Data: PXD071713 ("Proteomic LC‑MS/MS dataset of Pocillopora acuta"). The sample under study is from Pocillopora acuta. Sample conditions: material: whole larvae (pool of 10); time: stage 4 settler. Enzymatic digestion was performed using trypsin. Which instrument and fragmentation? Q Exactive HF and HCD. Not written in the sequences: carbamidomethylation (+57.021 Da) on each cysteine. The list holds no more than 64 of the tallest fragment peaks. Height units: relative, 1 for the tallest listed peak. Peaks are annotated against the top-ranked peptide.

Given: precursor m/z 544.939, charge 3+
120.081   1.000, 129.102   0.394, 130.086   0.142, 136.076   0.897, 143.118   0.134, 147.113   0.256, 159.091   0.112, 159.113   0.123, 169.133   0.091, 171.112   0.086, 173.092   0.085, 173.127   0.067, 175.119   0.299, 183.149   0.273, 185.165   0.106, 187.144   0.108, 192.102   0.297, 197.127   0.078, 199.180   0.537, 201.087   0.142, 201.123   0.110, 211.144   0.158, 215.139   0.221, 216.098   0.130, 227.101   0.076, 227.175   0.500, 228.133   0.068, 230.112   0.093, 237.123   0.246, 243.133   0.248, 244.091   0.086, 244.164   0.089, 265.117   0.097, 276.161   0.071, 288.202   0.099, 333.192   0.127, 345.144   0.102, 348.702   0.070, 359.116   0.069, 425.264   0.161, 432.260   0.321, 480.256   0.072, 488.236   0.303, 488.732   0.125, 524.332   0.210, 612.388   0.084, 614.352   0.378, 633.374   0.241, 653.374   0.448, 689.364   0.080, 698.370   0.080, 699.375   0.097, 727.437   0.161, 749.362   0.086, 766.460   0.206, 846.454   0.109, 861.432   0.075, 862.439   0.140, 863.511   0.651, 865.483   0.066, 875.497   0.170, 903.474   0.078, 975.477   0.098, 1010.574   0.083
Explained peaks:
F immonium	120.081
Y immonium	136.076
y1	175.119
a2	237.123
b2	265.117
y2	288.202
int TQD	345.144
y3	425.264
y7^2	432.260
y4	524.332
y5	653.374
y6	766.460
y7	863.511
y8	1010.574
Likeliest peptide: YTQDDFPIEVHLR [0.99]
Modifications: none
Calculated monoisotopic mass: 1631.7944 Da